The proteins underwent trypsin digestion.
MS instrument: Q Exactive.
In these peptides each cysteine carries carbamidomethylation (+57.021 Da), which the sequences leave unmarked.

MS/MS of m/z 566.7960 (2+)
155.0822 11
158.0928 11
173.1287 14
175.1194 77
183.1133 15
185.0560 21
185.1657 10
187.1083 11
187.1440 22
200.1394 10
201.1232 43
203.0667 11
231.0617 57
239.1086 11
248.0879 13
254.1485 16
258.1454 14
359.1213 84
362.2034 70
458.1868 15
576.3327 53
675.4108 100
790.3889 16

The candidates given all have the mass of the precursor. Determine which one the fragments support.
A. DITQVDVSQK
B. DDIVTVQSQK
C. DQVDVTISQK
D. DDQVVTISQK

Result: D, DDQVVTISQK. Matched ions (b and y): 1 for A, 2 for B, 4 for C and 6 for D.

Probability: 99%
Peak assignments: y6 = 675.41 | b3 = 359.12 | y3 = 362.20 | b2 = 231.06 | y5 = 576.33 | internal VT = 201.12 | b4 = 458.19 | internal VT-H2O = 183.11 | y2-NH3 = 258.15 | internal VT-CO = 173.13 | a2 = 203.07